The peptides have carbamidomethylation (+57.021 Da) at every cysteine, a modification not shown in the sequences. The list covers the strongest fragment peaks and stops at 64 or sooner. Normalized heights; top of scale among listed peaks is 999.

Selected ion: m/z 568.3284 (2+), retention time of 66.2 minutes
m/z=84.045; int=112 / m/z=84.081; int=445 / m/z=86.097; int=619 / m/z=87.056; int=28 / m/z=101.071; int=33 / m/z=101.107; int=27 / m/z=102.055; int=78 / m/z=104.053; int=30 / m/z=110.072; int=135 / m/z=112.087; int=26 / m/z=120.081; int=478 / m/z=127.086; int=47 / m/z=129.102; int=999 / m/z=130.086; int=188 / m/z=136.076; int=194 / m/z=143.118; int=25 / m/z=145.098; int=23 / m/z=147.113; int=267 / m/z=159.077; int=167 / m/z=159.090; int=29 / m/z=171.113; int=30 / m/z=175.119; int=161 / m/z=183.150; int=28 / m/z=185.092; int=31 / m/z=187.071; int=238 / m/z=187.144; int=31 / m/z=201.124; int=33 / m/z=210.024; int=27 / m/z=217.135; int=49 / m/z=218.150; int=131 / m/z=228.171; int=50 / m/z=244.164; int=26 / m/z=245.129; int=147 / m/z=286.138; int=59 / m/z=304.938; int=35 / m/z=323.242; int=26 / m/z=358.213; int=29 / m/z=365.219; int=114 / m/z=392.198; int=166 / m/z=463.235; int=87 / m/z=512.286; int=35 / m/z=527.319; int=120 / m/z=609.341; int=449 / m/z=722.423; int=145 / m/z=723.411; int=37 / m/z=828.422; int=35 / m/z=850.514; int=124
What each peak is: y1 (147.11); y2 (218.15); y3 (365.22); y4 (512.29); y5 (609.34); y6 (722.42); y7 (850.51); b2 (187.07); b3 (286.14); b5 (527.32); y1-H2O (129.10); y1-NH3 (130.09); y2-NH3 (201.12); a2 (159.08); int(AV-CO) (143.12); int(AV) (171.11); int(PF-CO) (217.14); int(VK) (228.17); int(PF) (245.13); int(IPF) (358.21); int(PFF) (392.20); int(PFFA) (463.24); imm. K-NH3 (84.08); imm. L/I (86.10); imm. K (101.11); imm. F (120.08)
Candidates:
1) DAVKIPFFAK [99%]
Modified residues: none
Error: -1.3 ppm
Organism: Dreissena polymorpha
Measured neutral mass: 1134.642 Da
Order not fixed by the main ion series: D1-A2

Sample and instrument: This one is from Dreissena polymorpha. The digest was prepared with trypsin. Which instrument? Q Exactive HF.